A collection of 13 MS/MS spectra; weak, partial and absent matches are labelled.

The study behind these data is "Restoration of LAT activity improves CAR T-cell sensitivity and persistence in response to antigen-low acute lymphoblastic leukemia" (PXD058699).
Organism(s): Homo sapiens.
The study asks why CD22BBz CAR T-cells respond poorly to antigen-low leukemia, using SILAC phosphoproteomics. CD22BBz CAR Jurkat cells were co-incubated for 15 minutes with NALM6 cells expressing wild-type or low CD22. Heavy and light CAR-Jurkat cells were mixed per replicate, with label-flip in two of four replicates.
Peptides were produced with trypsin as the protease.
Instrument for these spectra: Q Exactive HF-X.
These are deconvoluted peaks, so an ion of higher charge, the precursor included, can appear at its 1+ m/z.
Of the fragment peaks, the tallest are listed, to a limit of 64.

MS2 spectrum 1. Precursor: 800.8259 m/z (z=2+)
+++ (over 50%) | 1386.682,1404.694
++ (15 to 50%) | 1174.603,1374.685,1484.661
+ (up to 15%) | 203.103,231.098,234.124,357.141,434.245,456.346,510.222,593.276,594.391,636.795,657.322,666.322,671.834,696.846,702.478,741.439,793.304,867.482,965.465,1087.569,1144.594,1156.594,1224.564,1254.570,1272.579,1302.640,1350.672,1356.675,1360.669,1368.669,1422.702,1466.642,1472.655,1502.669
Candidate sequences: {"TESGYGS(+79.97)ESS(+79.97)LR(+6.02)R(+6.02)": "45%", "TESGYGS(+79.97)ES(+79.97)SLR(+6.02)R(+6.02)": "30%"}
The site of the modification is ambiguous.
Identified fragments, assuming the first:
a2: 203.103
b2: 231.098
b4-H2O: 357.141
y3: 456.346
y10-H3PO4(2+): 593.276
y11-H3PO4(2+): 636.795
y6-H3PO4: 741.439
b8-H3PO4: 793.304
y8-H3PO4: 965.465
y11-H3PO4: 1272.579

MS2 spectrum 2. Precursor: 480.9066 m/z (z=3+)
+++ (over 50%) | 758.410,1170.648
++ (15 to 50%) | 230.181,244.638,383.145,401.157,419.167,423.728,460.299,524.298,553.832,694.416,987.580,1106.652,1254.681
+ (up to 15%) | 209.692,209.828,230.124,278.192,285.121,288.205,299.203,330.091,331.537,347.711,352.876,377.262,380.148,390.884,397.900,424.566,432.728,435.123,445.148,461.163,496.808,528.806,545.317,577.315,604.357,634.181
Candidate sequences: {"ATNS(+79.97)PK(+4.03)PHM(+15.99)VPR(+6.02)": "75%"}
Identified fragments:
y2: 278.192
y3: 377.262
y4-CH4SO: 460.299
y4: 524.298
y9-H3PO4(2+): 528.806
y6-CH4SO: 694.416
y6: 758.410
y8: 987.580
y10-H3PO4: 1170.648

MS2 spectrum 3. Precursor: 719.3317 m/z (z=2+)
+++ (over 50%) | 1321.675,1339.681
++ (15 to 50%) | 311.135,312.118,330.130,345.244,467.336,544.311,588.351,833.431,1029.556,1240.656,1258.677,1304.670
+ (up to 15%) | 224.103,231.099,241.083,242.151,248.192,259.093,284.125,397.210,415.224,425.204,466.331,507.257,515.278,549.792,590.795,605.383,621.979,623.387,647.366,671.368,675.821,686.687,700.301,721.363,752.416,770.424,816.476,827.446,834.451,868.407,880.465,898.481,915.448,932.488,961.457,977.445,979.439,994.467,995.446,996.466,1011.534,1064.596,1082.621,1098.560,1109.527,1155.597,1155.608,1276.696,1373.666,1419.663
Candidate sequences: {"SPGS(+79.97)PVGEGTGSPPK(+4.03)": "90%", "S(+79.97)PGSPVGEGTGSPPK(+4.03)": "10%"}
The site of the modification is ambiguous.
Monoisotopic mass: 1436.6486 Da; Precursor error: +0.1 ppm; Explained intensity: 24%; Bond coverage: 7 of 14; Residues the ladder does not order: P2-S4, G7-E8, G9-S12, P14-K15
Identified fragments, assuming the first:
b3-H2O: 224.103
y2: 248.192
b4-H3PO4: 311.135
y3: 345.244
b6-H3PO4: 507.257
y11(2+): 515.278
y12-H3PO4(2+): 549.792
y7: 647.366
y14(2+): 675.821
y9: 833.431
y10: 932.488
b12-H3PO4: 995.446
y11-H2O: 1011.534
y11: 1029.556
y12-H3PO4: 1098.560
y13-H3PO4: 1155.597

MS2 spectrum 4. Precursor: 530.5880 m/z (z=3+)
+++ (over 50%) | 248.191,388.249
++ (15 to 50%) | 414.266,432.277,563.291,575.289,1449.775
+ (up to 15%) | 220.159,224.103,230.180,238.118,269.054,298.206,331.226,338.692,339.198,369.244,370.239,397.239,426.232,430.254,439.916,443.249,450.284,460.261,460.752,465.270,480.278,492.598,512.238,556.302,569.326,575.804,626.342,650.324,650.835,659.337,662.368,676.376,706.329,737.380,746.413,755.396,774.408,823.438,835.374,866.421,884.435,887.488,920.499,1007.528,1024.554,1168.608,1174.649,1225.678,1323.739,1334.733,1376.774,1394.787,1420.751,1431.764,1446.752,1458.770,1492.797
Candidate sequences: {"R(+6.02)PAEDMEEEQAFK(+4.03)": "90%"}
Monoisotopic mass: 1588.7437 Da; Precursor error: -0.9 ppm; Explained intensity: 12%; Bond coverage: 7 of 12; Residues the ladder does not order: R1-E4, E9-Q10, F12-K13
Identified fragments:
y2: 298.206
y3: 369.244
b4: 460.261
y4-NH3: 480.278
b5: 575.289
y5: 626.342
b6: 706.329
y6-H2O: 737.380
y6: 755.396
b7: 835.374
y7-H2O: 866.421
y7: 884.435

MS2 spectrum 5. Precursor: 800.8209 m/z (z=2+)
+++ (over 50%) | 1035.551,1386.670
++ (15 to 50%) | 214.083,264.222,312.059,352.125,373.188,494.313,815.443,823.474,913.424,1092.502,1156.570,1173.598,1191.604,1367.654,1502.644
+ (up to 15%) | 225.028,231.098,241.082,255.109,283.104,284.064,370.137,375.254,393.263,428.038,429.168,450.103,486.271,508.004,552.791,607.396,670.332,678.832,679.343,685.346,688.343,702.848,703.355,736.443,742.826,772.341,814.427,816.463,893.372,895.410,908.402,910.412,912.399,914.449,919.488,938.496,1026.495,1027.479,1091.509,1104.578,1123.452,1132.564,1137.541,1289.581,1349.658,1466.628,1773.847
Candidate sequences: {"S(+79.97)GSSS(+79.97)PDSEITELK(+4.03)": "85%", "SGS(+79.97)SS(+79.97)PDSEITELK(+4.03)": "15%"}
The site of the modification is ambiguous.
Monoisotopic mass: 1599.6256 Da; Precursor error: +1.0 ppm; Explained intensity: 37%; Bond coverage: 10 of 13; Residues the ladder does not order: S1-G2, S4-S5, L13-K14
Identified fragments, assuming the first:
b3-H3PO4: 214.083
b2: 225.028
y2: 264.222
a3: 284.064
b3: 312.059
y3-H2O: 375.254
y3: 393.263
y4: 494.313
y10-H3PO4(2+): 552.791
y5: 607.396
y6: 736.443
y7: 823.474
y8: 938.496
y9: 1035.551
y10-H3PO4: 1104.578
y11-H3PO4: 1191.604
y11: 1289.581

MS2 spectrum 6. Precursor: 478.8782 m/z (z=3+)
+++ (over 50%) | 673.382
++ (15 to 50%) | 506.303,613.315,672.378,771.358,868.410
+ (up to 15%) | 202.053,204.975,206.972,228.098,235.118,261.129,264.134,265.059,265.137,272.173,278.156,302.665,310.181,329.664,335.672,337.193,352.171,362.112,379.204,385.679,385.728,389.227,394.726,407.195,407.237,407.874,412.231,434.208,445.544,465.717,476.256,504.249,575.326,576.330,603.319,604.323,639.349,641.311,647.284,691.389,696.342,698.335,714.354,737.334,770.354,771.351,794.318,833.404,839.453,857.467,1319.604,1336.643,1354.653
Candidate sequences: {"DR(+6.02)EPHGYS(+79.97)PER(+6.02)": "95%"}
Monoisotopic mass: 1433.6128 Da; Precursor error: +0.0 ppm; Explained intensity: 19%; Bond coverage: 8 of 10; Residues the ladder does not order: Y7-S8, E10-R11
Identified fragments:
b2-NH3: 261.129
b2: 278.156
y2: 310.181
a3: 379.204
y3-H2O: 389.227
b3: 407.195
y3: 407.237
b8-H3PO4(2+): 465.717
y4-H3PO4: 476.256
b4: 504.249
a5: 613.315
b5: 641.311
y6-H3PO4: 696.342
b6: 698.335
y6: 794.318
y7-H3PO4: 833.404
y10: 1319.604

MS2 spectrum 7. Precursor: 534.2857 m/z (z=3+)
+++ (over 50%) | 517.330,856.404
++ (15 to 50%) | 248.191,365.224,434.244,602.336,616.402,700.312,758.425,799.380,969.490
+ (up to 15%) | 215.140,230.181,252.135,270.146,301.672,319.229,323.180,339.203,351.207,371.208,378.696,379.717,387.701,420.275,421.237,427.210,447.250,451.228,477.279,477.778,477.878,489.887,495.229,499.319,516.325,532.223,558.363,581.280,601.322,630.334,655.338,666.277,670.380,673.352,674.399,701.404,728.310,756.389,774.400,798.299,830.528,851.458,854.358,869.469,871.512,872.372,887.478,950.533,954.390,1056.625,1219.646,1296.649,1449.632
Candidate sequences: {"SSGK(+4.03)T(+79.97)PETLVPTAPK(+4.03)": "65%", "SS(+79.97)GK(+4.03)TPETLVPTAPK(+4.03)": "15%", "S(+79.97)SGK(+4.03)TPETLVPTAPK(+4.03)": "15%"}
The site of the modification is ambiguous.
Identified fragments, assuming the first:
y2-H2O: 230.181
y2: 248.191
int. PTA-H2O: 252.135
int. PTA: 270.146
y3: 319.229
b8-H3PO4(2+): 387.701
y4: 420.275
b5-H3PO4: 447.250
y5-H2O: 499.319
y5: 517.330
y6: 616.402
b7-H3PO4: 673.352
b8-H3PO4: 774.400
y8: 830.528
b8-H2O: 854.358
b8: 872.372
b9-H3PO4: 887.478
y10: 1056.625

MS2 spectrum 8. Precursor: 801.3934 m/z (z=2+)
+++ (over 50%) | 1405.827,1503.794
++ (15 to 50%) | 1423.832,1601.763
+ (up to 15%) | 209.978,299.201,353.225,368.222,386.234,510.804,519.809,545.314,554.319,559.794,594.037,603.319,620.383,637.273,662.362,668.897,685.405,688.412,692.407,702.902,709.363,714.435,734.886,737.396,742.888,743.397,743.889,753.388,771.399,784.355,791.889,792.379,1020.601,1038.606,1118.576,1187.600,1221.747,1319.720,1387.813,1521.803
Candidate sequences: {"S(+79.97)PK(+4.03)SPR(+6.02)S(+79.97)PLEATR(+6.02)": "90%", "SPK(+4.03)S(+79.97)PR(+6.02)S(+79.97)PLEATR(+6.02)": "10%"}
The site of the modification is ambiguous.
Monoisotopic mass: 1600.7716 Da; Precursor error: +0.4 ppm; Explained intensity: 22%; Bond coverage: 5 of 12; Residues the ladder does not order: S1-K3, P5-R6, P8-E10, A11-R13
Identified fragments, assuming the first:
b3-H3PO4: 299.201
y3: 353.225
b4-H3PO4: 386.234
y9-H3PO4(2+): 510.804
y10-H3PO4(2+): 554.319
y9(2+): 559.794
y10(2+): 603.319
y11-H3PO4(2+): 620.383
y12-H3PO4(2+): 668.897
y6: 692.407
b6: 743.397
parent-H2O(2+): 792.379
y9-H3PO4: 1020.601
y9: 1118.576
y10-H2O: 1187.600
y11-H2O: 1319.720

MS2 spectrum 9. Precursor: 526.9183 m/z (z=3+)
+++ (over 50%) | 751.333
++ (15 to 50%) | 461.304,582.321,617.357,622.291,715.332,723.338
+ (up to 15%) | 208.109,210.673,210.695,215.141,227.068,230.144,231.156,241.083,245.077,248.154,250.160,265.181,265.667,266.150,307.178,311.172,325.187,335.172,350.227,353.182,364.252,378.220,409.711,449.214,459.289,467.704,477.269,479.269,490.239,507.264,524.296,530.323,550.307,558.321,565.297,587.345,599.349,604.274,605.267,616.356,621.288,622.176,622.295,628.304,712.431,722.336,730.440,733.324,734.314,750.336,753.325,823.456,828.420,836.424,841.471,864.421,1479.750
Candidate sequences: {"R(+6.02)SQEDEISS(+79.97)PVNK(+4.03)": "99%"}
Monoisotopic mass: 1577.7332 Da; Precursor error: -0.1 ppm; Explained intensity: 78%; Bond coverage: 10 of 12; Residues the ladder does not order: R1-S2, N12-K13
Identified fragments:
int. ED-H2O: 227.068
y4(2+): 231.156
int. ED: 245.077
y2-NH3: 248.154
b2: 250.160
y2: 265.181
y5-H3PO4(2+): 265.667
int. PVN: 311.172
a3: 350.227
y3: 364.252
b3: 378.220
y4: 461.304
a4: 479.269
b4-NH3: 490.239
b4: 507.264
y5-H3PO4: 530.323
b5-H2O: 604.274
b5-NH3: 605.267
y6-H3PO4: 617.357
b5: 622.291
y5: 628.304
y6: 715.332
a6: 723.338
y7-H3PO4: 730.440
b6-H2O: 733.324
b6-NH3: 734.314
b6: 751.333
y7: 828.420
a7: 836.424
b7: 864.421

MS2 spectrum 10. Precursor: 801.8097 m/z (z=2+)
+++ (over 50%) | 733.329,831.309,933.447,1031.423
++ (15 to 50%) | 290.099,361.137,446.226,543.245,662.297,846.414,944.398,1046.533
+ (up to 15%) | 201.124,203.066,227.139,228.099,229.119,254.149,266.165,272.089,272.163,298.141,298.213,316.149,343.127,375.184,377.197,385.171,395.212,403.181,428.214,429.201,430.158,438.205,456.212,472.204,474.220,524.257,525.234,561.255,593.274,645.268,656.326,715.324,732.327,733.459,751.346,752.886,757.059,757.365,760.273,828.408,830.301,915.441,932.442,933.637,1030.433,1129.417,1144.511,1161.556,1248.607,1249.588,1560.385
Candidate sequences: {"ASSDLSIAS(+79.97)S(+79.97)EEDK(+4.03)": "99%"}
Monoisotopic mass: 1601.6049 Da; Precursor error: -0.0 ppm; Explained intensity: 42%; Bond coverage: 6 of 13; Residues the ladder does not order: A1-D4, I7-S10, D13-K14
Identified fragments:
b3-H2O: 228.099
int. SIA-H2O: 254.149
y2: 266.165
int. SSD-H2O: 272.089
int. SIA: 272.163
int. SSD: 290.099
b4-H2O: 343.127
b4: 361.137
y3-H2O: 377.197
y3: 395.212
a5: 446.226
b5-H2O: 456.212
b5: 474.220
y4: 524.257
b6-H2O: 543.245
b6: 561.255
y5-H3PO4: 593.274
b7-H2O: 656.326
y6-H3PO4: 760.273
y7-H3PO4: 831.309
y8-H3PO4: 944.398
y9-H3PO4: 1031.423
y9: 1129.417
y10-H3PO4: 1144.511

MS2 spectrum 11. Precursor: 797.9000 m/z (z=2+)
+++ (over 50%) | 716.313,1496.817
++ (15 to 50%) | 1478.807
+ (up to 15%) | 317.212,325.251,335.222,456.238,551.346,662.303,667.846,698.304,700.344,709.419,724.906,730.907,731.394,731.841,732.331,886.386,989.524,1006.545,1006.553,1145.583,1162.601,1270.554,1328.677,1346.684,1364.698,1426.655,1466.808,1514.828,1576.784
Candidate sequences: {"R(+6.02)R(+6.02)PESAPAESS(+79.97)PSK(+4.03)": "80%", "R(+6.02)R(+6.02)PESAPAES(+79.97)SPSK(+4.03)": "10%"}
The site of the modification is ambiguous.
Identified fragments, assuming the first:
y3-H2O: 317.212
b2: 325.251
y3: 335.222
b4: 551.346
y13-H3PO4(2+): 667.846
b6: 709.419
y8: 886.386
b9-NH3: 989.524
b9: 1006.545
b11-H3PO4: 1162.601
y12: 1270.554
b13-H3PO4: 1346.684
b13-H2O: 1426.655

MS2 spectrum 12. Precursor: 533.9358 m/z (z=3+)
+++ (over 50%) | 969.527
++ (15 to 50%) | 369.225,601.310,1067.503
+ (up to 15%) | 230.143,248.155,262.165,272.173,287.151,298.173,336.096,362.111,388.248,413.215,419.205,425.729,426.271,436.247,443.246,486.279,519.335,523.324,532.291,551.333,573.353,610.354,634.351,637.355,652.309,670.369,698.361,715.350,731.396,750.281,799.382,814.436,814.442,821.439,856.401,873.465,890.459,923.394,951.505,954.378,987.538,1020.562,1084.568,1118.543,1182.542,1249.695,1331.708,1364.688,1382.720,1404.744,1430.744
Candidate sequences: {"AVDK(+4.03)PPS(+79.97)PSPIEM(+15.99)K(+4.03)": "85%"}
Monoisotopic mass: 1598.7867 Da; Precursor error: -0.7 ppm; Explained intensity: 15%; Bond coverage: 5 of 13; Residues the ladder does not order: A1-V2, D3-K4, P5-S7, P8-S9, P10-E12, M13-K14
Identified fragments:
y2: 298.173
y5-CH4SO: 573.353
y5: 637.355
y12(2+): 715.350
y7: 821.439
y8-H3PO4: 890.459
y10-H3PO4: 1084.568
y10-CH4SO: 1118.543
y10: 1182.542
y12-H3PO4: 1331.708

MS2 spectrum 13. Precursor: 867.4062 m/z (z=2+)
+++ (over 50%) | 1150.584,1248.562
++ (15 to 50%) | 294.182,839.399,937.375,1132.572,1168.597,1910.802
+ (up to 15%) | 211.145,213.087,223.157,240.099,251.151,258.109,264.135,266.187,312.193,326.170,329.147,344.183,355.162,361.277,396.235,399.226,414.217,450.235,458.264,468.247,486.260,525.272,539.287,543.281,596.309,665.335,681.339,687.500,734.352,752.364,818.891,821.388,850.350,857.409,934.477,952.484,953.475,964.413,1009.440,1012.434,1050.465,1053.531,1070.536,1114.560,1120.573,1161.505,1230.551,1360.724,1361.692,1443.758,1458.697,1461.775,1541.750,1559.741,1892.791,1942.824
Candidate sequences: {"SSTPLPTISSS(+79.97)AENTR(+6.02)": "85%", "SSTPLPTISS(+79.97)SAENTR(+6.02)": "15%"}
The site of the modification is ambiguous.
Monoisotopic mass: 1732.7976 Da; Precursor error: +0.1 ppm; Explained intensity: 64%; Bond coverage: 9 of 15; Residues the ladder does not order: P4-L5, P6-T7, S10-S11, N14-R16
Identified fragments, assuming the first:
int. PL: 211.145
b3-H2O: 258.109
int. TPL-H2O: 294.182
int. TPL: 312.193
b4-H2O: 355.162
y3: 396.235
int. STPL: 399.226
a5: 458.264
b5-H2O: 468.247
b5: 486.260
y4: 525.272
y5: 596.309
y6-H3PO4: 665.335
y7-H3PO4: 752.364
y8-H3PO4: 839.399
y7: 850.350
y8: 937.375
y9-H3PO4: 952.484
b10-H2O: 953.475
y9: 1050.465
y10-H3PO4: 1053.531
y11-H3PO4: 1150.584
y11-H2O: 1230.551
y11: 1248.562
y13-H3PO4: 1360.724
y13: 1458.697
y14-H3PO4: 1461.775
y14-H2O: 1541.750
y14: 1559.741